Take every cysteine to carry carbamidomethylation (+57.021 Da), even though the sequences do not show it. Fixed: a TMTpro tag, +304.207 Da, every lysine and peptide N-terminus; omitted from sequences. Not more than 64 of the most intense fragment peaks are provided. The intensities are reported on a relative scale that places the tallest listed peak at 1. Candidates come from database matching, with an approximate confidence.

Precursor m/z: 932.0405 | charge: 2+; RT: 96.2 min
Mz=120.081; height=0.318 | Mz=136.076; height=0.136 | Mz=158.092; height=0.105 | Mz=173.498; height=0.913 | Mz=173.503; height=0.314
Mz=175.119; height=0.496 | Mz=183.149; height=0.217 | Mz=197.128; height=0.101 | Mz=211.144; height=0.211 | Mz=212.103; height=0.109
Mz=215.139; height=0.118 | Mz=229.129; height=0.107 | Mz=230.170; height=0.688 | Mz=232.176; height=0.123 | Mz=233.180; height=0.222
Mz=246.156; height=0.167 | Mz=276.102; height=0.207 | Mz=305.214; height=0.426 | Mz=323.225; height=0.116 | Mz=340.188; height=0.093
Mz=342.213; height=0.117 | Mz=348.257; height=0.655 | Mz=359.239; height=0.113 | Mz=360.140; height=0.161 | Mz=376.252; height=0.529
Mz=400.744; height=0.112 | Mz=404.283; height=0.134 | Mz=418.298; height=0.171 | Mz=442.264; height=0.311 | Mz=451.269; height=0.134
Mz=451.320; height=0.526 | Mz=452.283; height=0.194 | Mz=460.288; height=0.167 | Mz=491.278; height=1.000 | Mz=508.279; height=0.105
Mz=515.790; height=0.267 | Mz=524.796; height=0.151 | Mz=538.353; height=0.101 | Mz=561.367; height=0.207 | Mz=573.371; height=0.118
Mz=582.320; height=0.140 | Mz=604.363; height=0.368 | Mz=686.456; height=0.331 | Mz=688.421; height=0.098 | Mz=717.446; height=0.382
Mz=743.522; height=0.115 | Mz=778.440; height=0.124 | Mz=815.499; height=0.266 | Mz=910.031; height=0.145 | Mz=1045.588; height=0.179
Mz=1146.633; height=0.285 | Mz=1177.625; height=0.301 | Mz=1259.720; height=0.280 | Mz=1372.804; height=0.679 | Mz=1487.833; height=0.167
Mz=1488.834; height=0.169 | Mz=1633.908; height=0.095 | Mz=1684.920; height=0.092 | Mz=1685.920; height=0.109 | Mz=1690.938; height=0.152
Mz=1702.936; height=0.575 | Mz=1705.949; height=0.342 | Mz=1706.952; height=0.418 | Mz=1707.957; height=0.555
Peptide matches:
  ADLLTTEEILTLAR: almost certain
Modified residues: only the fixed ones; Formula: C76[13C]7H144N18[15N]2O27; Calculated mass: 1862.0685 Da; Intensity explained: 46%; Backbone bonds with an ion: 12 of 13; Residues whose order the peaks leave open: T6-E7
Interpreted peaks: 158.092 y1-NH3, 175.119 y1, 197.128 LT-H2O internal, 215.139 LT internal, 229.129 y2-NH3, 246.156 y2, 305.214 whole tag, 342.213 y3-NH3, 348.257 a1, 359.239 y3, 360.140 TEE internal, 376.252 b1, 460.288 y4, 491.278 b2, 573.371 y5, 604.363 b3, 686.456 y6, 717.446 b4, 815.499 y7, 1045.588 y9, 1146.633 y10, 1177.625 b8, 1259.720 y11, 1372.804 y12, 1487.833 y13, 1488.834 y13 iso1

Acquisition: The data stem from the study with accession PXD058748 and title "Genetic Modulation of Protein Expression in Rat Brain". The biological material was derived from Rattus norvegicus. Conditions of this sample: material: whole brain. Digestion: trypsin. Instrument: Orbitrap Fusion, HCD.